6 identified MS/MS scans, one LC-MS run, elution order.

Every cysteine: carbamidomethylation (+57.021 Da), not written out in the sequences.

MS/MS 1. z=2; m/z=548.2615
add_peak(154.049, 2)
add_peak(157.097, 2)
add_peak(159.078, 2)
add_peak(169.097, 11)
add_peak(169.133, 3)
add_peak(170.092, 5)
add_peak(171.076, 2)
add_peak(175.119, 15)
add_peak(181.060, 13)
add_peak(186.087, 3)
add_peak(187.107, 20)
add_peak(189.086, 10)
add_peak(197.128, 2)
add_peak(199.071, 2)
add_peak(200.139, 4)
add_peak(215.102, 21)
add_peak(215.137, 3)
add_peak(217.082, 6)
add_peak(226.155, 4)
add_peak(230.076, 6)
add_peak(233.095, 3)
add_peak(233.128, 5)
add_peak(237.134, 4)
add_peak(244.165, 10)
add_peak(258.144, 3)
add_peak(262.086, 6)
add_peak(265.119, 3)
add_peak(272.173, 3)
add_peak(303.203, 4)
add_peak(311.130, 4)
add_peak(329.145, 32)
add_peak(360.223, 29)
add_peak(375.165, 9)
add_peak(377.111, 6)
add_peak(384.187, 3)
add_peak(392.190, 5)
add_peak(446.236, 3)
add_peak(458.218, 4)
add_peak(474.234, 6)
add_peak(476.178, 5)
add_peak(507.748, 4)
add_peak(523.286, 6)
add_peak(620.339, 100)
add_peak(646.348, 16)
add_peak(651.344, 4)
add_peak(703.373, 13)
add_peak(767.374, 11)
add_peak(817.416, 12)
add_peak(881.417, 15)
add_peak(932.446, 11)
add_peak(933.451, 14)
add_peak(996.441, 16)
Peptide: VDNM(ox)PYGGVK
P(correct): 99%
Runners-up: n/a
Marked peaks: y_6 620.339, b_3 329.145, y_4 360.223, b_2 215.102, a_2 187.107, y_9 996.441, y_8 881.417, y_7-CH4SO 703.373, y_8-CH4SO 817.416, y_9-CH4SO 932.446, y_7 767.374, internal PYGG 375.165, internal DN 230.076, internal NM(ox) 262.086, internal PYGGV 474.234, y_5 523.286, internal DNM(ox) 377.111, b_4 476.178, y_3 303.203, b_3-H2O 311.130, y_7 2+ 384.187, internal GV 157.097

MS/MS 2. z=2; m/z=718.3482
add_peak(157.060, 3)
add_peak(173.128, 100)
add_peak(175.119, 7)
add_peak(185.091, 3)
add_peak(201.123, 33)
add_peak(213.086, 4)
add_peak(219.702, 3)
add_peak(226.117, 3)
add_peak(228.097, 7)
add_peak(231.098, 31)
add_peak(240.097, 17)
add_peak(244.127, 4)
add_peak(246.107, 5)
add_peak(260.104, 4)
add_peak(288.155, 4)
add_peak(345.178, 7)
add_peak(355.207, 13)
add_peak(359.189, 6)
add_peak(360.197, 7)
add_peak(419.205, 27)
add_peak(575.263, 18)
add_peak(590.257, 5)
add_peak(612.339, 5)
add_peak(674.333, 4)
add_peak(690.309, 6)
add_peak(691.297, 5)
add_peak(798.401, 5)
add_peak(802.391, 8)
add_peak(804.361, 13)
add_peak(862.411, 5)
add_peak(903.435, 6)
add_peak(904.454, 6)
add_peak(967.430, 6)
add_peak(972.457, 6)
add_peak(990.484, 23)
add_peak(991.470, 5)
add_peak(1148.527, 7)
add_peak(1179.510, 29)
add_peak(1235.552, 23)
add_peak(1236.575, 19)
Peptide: TVSSASTGAVTDKPD
P(correct): 99%
Runners-up: n/a
Marked peaks: a_2 173.128, b_2 201.123, y_2 231.098, y_13 1235.552, y_10 990.484, y_5 575.263, y_8 802.391, y_12 1148.527, internal SSA-H2O 228.097, internal TDK 345.178, y_10-H2O 972.457, y_3 359.189, y_9 903.435, internal SSA 246.107, y_6 674.333, y_2-H2O 213.086, b_3 288.155, internal DK 244.127

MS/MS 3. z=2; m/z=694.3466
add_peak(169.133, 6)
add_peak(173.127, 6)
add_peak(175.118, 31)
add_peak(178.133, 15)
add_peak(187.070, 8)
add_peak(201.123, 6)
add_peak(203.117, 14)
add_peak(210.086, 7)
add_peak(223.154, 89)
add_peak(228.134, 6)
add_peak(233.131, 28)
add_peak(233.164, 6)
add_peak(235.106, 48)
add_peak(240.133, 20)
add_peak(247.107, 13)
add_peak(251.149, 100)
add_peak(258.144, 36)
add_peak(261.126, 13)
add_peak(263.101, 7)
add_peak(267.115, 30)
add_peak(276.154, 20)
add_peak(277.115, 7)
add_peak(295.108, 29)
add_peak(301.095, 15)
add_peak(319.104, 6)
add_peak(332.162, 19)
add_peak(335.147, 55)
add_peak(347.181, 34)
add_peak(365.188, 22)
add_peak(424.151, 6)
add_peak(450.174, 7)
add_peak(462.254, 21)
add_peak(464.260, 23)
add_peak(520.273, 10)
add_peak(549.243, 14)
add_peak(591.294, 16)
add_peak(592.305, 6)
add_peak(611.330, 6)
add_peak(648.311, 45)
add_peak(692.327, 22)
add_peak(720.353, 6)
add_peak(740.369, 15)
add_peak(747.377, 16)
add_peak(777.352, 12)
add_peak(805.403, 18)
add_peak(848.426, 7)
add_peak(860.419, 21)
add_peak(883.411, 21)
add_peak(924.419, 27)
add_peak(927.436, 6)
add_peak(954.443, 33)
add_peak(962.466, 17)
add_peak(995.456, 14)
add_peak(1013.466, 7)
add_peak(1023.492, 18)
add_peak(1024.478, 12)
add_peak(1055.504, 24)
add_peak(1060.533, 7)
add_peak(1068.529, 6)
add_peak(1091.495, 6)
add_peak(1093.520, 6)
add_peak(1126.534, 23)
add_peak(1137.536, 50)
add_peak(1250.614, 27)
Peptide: HLNVFEGESVEK
P(correct): 99%
Runners-up: n/a
Marked peaks: b_2 251.149, a_2 223.154, y_10 1137.536, y_6 648.311, y_2-H2O 258.144, b_3-H2O 347.181, y_8 924.419, y_11 1250.614, b_4 464.260, b_3 365.188, y_4 462.254, y_2 276.154, y_9 1023.492, y_5 591.294, b_6 740.369, b_9-H2O 995.456, y_7 777.352, internal EG 187.070, b_9 1013.466, internal FE 277.115, b_5 611.330, internal LN 228.134
Likely co-fragmented peptide: ASCIAYETVTDR, charge 2, m/z 693.32; its peaks: y_1 175.118, b_3 319.104, y_6 720.353, y_7 883.411, y_8 954.443

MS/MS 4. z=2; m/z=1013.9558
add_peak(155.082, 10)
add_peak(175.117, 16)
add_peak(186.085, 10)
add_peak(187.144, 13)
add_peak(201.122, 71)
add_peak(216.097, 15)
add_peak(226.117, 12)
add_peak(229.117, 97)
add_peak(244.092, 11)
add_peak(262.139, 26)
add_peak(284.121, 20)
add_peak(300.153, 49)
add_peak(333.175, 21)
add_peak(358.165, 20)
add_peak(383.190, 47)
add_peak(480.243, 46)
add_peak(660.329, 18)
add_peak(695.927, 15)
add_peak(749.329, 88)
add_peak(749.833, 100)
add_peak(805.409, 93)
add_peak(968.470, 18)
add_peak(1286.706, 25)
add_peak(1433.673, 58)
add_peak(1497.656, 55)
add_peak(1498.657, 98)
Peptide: DIATEPGNNM(ox)YPEVFADK
P(correct): 90%
Runners-up: n/a
Marked peaks: y_13 2+ 13C 749.833, y_13 13C 1498.657, b_2 229.117, y_7 805.409, y_13 2+ 749.329, a_2 201.122, y_13 1497.656, b_3 300.153, b_4-H2O 383.190, y_4 480.243, y_2 262.139, y_3 333.175, internal EPG 284.121, y_8 968.470, internal PG 155.082

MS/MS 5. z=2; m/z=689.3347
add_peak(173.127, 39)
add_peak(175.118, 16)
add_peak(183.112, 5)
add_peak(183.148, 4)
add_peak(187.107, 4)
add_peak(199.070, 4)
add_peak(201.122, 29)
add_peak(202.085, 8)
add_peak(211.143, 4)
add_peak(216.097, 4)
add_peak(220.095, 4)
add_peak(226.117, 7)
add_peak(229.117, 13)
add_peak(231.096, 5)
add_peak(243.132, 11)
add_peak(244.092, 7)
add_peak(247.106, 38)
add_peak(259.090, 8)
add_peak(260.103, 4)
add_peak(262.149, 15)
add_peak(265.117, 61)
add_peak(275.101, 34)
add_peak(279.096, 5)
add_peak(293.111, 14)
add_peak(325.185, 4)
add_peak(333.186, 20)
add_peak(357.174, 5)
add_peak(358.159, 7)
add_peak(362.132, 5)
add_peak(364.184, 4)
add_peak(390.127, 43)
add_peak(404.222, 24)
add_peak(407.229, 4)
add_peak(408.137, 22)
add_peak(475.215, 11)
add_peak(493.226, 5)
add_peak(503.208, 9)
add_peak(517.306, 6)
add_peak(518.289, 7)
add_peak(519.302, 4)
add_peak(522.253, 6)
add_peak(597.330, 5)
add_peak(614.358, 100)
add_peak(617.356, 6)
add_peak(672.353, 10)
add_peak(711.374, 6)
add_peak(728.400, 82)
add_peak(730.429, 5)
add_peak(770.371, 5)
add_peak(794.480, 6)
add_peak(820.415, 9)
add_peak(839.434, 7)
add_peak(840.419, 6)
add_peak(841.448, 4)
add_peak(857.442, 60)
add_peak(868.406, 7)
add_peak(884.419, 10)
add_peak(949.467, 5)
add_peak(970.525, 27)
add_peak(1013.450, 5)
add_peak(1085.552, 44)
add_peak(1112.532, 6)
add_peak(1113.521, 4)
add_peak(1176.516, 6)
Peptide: EYDLENPLAASR
P(correct): 99%
Runners-up: n/a
Marked peaks: y_6 614.358, y_7 728.400, a_2 265.117, y_8 857.442, y_10 1085.552, b_3-H2O 390.127, b_2-H2O 275.101, internal DL-CO 201.122, y_9 970.525, y_4 404.222, b_3 408.137, y_3 333.186, y_1 175.118, y_2 262.149, b_2 293.111, internal DL 229.117, internal LE 243.132, b_4-H2O 503.208, internal EN 244.092, internal DLE 358.159, y_8-H2O 839.434, y_8-NH3 840.419, y_5 517.306, y_7-NH3 711.374, internal YD 279.096, internal LEN 357.174, y_6-NH3 597.330, internal PL 211.143, internal EN-CO 216.097, internal NPL 325.185, internal PL-CO 183.148

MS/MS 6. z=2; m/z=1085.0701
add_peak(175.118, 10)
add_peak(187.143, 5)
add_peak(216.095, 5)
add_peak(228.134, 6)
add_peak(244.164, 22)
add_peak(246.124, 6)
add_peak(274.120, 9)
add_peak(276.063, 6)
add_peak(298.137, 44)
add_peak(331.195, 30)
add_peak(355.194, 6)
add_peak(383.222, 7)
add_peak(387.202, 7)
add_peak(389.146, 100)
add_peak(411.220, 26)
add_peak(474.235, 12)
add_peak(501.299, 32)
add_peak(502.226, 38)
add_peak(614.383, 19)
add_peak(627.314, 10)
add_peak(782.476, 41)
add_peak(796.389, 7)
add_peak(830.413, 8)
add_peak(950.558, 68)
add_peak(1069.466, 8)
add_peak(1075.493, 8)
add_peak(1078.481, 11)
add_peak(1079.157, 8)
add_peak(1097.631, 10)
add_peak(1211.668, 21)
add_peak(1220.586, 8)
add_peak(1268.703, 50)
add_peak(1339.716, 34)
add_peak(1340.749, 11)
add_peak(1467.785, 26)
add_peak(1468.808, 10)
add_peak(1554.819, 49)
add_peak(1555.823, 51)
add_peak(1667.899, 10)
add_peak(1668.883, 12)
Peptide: IDCLISGAAGNFPAPALGISPK
P(correct): 99%
Runners-up: n/a
Marked peaks: b_3 389.146, y_10 950.558, y_17 13C 1555.823, y_13 1268.703, y_17 1554.819, y_8 782.476, b_4 502.226, y_14 1339.716, y_5 501.299, y_3 331.195, y_16 1467.785, y_2 244.164, y_12 1211.668, y_6 614.383, a_4 474.235, y_18 1667.899, y_11 1097.631, internal CL 274.120, internal CLI 387.202, internal DC 276.063, internal GISP 355.194, internal CL-CO 246.124, internal SGA 216.095

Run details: Protease for the digest: trypsin. Instrument | Q Exactive.